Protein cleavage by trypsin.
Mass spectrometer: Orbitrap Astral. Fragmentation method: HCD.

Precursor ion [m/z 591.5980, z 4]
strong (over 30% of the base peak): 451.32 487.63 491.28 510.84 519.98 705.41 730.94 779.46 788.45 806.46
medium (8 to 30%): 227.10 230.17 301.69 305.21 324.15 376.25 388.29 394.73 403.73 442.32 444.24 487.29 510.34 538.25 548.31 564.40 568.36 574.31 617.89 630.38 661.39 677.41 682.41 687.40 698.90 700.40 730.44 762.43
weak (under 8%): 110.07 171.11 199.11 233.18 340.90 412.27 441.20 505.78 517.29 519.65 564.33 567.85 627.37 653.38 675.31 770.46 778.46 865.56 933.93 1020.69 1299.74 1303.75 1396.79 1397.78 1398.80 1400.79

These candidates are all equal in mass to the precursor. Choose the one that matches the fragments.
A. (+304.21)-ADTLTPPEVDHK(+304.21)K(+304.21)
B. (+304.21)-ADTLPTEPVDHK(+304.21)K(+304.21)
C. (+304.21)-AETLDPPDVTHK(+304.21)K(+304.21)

Answer: A ((+304.21)-ADTLTPPEVDHK(+304.21)K(+304.21)).

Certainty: 99%
Assignments: 730.94 y7++; 519.98 y8+++; 705.41 b4+; 510.84 y3++; 491.28 b2+; 487.63 y7+++; 779.46 y8++; 788.45 b5-H2O+; 451.32 y1+; 806.46 b5+; 568.36 y4++; 682.41 y6++; 538.25 internal PPEVD; 324.15 internal PPE; 617.89 y5++; 442.32 y2++; 687.40 b4-H2O+; 574.31 b3-H2O+; 305.21 tag ion; 376.25 b1+; 677.41 a4+; 227.10 internal PE; 778.46 a5+; 412.27 y5+++; 199.11 internal TP; 110.07 immonium H; 564.33 a3+; 770.46 y8-H2O++; 675.31 internal PPEVDH; 171.11 internal TP-CO; 441.20 internal PEVD; 340.90 y3+++; 1020.69 y3+